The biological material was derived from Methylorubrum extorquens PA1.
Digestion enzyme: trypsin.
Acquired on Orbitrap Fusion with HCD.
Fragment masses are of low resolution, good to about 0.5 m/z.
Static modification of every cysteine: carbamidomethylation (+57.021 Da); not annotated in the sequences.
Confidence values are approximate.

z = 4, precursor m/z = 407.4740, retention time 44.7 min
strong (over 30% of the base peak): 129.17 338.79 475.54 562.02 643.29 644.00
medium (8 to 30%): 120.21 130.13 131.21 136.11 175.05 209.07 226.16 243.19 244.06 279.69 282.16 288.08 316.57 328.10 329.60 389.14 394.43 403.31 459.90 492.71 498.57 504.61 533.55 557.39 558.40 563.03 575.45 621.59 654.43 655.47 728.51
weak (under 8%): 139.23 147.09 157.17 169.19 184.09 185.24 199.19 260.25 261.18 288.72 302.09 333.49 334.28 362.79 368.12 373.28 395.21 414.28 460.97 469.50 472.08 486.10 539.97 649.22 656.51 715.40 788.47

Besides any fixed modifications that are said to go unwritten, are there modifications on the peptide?
No.

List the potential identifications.
* VNKYGFIETPFRR (confident)

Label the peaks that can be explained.
imm. F 120.21; imm. Y 136.11; y1 175.05; y5^2+ 338.79; y7^2+ 459.90; y8^2+ 533.55; y4-18 557.39; y4-17 558.40; y9^2+ 562.02; y4 or b10^2+ 575.45; y10^2+ 643.29

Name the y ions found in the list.
y1, y5, y7, y8, y9 and y10.

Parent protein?
DNA-directed RNA polymerase subunit beta (rpoB, A9W8N8), residues 589 to 601.